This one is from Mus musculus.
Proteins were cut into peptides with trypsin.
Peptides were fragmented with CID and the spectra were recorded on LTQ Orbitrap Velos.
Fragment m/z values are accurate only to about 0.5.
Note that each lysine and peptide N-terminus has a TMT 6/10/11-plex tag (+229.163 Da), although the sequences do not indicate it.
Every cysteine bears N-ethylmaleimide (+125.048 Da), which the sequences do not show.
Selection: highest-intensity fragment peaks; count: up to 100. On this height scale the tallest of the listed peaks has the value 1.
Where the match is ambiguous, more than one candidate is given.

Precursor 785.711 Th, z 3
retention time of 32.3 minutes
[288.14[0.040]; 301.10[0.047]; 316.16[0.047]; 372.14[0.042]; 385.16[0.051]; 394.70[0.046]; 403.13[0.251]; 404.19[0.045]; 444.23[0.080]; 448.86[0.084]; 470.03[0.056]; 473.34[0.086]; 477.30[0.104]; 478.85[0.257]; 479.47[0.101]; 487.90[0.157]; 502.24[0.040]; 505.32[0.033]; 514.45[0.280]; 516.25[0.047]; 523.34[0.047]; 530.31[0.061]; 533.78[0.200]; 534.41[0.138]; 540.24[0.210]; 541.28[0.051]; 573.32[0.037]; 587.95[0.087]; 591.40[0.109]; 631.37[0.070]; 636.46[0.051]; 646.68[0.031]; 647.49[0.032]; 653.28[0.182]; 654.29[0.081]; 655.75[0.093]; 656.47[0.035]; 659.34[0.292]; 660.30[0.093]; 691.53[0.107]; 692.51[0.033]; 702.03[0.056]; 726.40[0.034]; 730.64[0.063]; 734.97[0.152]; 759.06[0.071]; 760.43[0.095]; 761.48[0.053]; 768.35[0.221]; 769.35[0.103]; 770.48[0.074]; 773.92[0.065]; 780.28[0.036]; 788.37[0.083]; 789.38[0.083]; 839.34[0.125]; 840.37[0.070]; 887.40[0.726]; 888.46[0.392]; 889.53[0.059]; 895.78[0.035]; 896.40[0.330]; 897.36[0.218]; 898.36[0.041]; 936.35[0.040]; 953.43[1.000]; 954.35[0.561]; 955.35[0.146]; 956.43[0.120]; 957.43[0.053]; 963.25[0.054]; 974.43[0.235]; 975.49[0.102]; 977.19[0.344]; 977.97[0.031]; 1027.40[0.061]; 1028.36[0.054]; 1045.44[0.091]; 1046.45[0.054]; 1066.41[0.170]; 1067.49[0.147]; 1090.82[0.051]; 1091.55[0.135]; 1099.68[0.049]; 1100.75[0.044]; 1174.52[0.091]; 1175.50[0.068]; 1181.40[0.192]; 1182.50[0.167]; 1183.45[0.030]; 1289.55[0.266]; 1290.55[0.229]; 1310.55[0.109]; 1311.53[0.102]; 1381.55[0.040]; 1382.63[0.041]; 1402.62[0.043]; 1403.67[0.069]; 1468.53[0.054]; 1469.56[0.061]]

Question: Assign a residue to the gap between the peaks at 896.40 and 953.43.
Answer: The distance between the peaks is 57.03, which fits the residue mass of glycine (G), 57.02.

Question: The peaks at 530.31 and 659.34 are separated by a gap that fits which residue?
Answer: That is a gap of 129.03, so it matches glutamate (E) (residue mass 129.04).

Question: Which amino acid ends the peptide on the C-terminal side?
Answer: R = arginine.

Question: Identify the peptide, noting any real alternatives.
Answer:
1) AATGEEVSAEDLGGADLHCR (99%)

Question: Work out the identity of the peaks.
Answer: 301.10 b1 | 372.14 b2 | 403.13 y2 | 404.19 y2 M+1 | 444.23 b7^2 | 448.86 y7^2 | 473.34 b3 | 477.30 y8^2 | 487.90 b8^2 | 502.24 a4 | 530.31 b4 | 533.78 y9^2 | 540.24 y3 | 541.28 y3 M+1 | 587.95 b10^2 | 591.40 y10^2 | 631.37 a5 | 653.28 y4 | 654.29 y4 M+1 | 655.75 y11^2 | 659.34 b5 | 660.30 b5 M+1 | 691.53 y12^2 | 734.97 y13^2 | 768.35 y5 | 769.35 y5 M+1 | 788.37 b6 | 839.34 y6 | 840.37 y6 M+1 | 887.40 b7 | 888.46 b7 M+1 | 896.40 y7 | 897.36 y7 M+1 | 936.35 y8-17 | 953.43 y8 | 954.35 y8 M+1 | 974.43 b8 | 975.49 b8 M+1 | 977.19 b18^2 | 1045.44 b9 | 1046.45 b9 M+1 | 1066.41 y9 | 1174.52 b10 | 1175.50 b10 M+1 | 1181.40 y10 | 1182.50 y10 M+1 | 1289.55 b11 | 1290.55 b11 M+1 | 1310.55 y11 | 1311.53 y11 M+1 | 1381.55 y12 | 1382.63 y12 M+1 | 1402.62 b12 | 1468.53 y13 | 1469.56 y13 M+1

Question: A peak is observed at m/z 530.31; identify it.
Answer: m/z 530.31 is assigned as b4, that is, the first 4 residues (AATG), charge 1+.

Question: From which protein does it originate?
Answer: Methylcrotonoyl-CoA carboxylase beta chain, mitochondrial (Mccc2, Q3ULD5), residues 249 to 268.

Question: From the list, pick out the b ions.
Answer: b1, b2, b3, b4, b5, b6, b7, b8, b9, b10, b11, b12 and b18.

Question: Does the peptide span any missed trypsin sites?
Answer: None were missed.